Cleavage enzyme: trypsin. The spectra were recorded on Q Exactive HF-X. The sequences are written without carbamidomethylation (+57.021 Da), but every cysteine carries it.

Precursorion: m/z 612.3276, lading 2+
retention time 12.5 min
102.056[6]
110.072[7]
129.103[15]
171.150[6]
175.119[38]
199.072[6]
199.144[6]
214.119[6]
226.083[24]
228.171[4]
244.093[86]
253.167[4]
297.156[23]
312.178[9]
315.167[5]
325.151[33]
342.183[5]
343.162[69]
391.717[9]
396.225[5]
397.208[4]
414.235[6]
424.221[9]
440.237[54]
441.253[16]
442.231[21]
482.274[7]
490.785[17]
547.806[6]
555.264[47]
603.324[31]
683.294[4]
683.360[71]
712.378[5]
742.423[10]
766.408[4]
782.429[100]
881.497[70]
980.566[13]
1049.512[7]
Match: ENVVVKDQHR 99%
PTMs: none
Formula: C51H86N18O17
Mass error: -1.0 ppm
Share of listed intensity explained: 90%
Cleavages seen: 9 of 9
Precursor neutral mass: 1222.641 Da
Termini: one end was not made by the enzyme
Fragment ions: y1 at 175.119; y2 at 312.178; y3 at 440.237; y4 at 555.264; y5 at 683.360; y5++ at 342.183; y6 at 782.429; y6++ at 391.717; y7 at 881.497; y7++ at 441.253; y8 at 980.566; y8++ at 490.785; y9++ at 547.806; b2 at 244.093; b3 at 343.162; b4 at 442.231; y8-NH3++ at 482.274; b2-H2O at 226.083; b3-H2O at 325.151; b4-H2O at 424.221; b7-H2O at 766.408; a1 at 102.056; a3 at 315.167; a4 at 414.235; precursor-H2O++ at 603.324; VV-CO internal at 171.150; VV internal at 199.144; NV internal at 214.119; VK internal at 228.171; imm(H) at 110.072